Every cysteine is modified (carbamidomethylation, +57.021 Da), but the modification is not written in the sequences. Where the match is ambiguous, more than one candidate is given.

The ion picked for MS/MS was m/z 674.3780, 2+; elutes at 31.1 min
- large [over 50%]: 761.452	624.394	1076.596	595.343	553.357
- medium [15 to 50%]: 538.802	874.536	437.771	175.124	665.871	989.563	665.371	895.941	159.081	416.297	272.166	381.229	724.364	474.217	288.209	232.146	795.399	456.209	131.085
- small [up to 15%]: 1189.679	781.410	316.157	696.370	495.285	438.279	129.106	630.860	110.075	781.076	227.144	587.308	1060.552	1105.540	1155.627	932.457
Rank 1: SALSDLHAHKLR
Certainty: 99%
Could also be: nothing close
Modifications: none; Chemical formula: C58H98N20O17; Theoretical neutral mass: 1346.7419 Da; Precursor mass error: -0.3 ppm; Matched intensity: 75%; Bonds covered: 10 of 11; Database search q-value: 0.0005; Source protein: Hemoglobin subunit alpha (HBA1, P69905); Measured neutral mass: 1346.741 Da
Identified fragments: 381.229 is y6++; 416.297 is y3; 437.771 is y7++; 456.209 is b5-H2O; 474.217 is b5; 495.285 is y8++; 538.802 is y9++; 553.357 is y4; 587.308 is b6; 595.343 is y10++; 624.394 is y5; 630.860 is y11++; 665.371 is precursor-H2O++; 665.871 is precursor-H2O++ isotope; 696.370 is a7; 724.364 is b7; 761.452 is y6; 795.399 is b8; 874.536 is y7; 932.457 is b9; 989.563 is y8; 1060.552 is b10; 1076.596 is y9; 1155.627 is b11-H2O; 1189.679 is y10

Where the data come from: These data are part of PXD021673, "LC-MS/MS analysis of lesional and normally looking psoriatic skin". In terms of species, the sample is from Homo sapiens. Punch biopsies homogenised in liquid nitrogen, SDC lysis with TCEP/chloroacetamide, trypsin digestion, SDB-RPS StageTip cleanup; nano-LC on C18 column (55 min gradient), Q Exactive Plus DDA with HCD, label-free MaxQuant quantification. Sample details: material: healthy skin; clinical group: healthy volunteer. For digestion, trypsin was used. Fragmentation used: HCD.